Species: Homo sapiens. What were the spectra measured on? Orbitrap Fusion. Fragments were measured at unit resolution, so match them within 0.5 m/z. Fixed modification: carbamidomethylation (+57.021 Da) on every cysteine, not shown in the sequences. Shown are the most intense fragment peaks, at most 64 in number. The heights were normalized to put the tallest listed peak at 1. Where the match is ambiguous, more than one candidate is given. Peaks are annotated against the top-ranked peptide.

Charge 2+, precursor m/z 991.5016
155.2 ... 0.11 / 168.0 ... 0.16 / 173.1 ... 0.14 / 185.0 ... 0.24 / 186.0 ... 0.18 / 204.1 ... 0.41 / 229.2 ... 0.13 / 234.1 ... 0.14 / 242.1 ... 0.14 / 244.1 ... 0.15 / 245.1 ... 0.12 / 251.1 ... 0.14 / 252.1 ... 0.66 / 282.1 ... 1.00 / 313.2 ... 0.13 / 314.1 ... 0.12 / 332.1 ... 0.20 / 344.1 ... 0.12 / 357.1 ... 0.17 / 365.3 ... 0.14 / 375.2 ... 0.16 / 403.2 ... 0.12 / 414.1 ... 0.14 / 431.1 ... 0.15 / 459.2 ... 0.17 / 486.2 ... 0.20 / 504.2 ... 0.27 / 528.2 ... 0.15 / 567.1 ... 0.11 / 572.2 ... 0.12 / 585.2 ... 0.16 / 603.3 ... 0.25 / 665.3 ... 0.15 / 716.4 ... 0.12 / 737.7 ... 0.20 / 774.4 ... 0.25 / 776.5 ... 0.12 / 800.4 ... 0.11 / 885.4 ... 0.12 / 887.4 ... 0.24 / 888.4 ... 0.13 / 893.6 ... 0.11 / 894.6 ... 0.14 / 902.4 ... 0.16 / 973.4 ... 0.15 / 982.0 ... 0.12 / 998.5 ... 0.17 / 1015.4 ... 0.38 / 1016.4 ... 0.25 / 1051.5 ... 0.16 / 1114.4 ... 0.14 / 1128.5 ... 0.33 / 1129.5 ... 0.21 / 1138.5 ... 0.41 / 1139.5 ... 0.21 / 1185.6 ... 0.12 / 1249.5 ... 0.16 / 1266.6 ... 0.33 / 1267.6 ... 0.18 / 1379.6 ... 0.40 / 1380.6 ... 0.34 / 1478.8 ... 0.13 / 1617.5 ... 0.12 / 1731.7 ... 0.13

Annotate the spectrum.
[(155.2, "y1+"), (252.1, "y2+"), (365.3, "y3+"), (528.2, "y4+"), (665.3, "y5+"), (1051.5, "y9+"), (1138.5, "y10+"), (1266.6, "y11+"), (1379.6, "y12+"), (1478.8, "y13+"), (173.1, "b2+"), (375.2, "b4+"), (504.2, "b5+"), (603.3, "b6+"), (716.4, "b7+"), (234.1, "y2-H2O+"), (242.1, "b3-H2O+"), (357.1, "b4-H2O+"), (486.2, "b5-H2O+"), (585.2, "b6-H2O+"), (1139.5, "y10+ isotope"), (1267.6, "y11+ isotope"), (1380.6, "y12+ isotope")]

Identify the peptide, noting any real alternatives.
ATSDEVLQSDLSAHYIPK(+8) (secure)

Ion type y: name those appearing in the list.
y1, y2, y3, y4, y5, y9, y10, y11, y12 and y13.

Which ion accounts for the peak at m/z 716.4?
That peak, m/z 716.4, is b7+: the first 7 residues (ATSDEVL), charge 1+.

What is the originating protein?
Protein phosphatase 1E (PPM1E, Q8WY54), residues 168 to 185.

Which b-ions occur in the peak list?
b2, b4, b5, b6 and b7.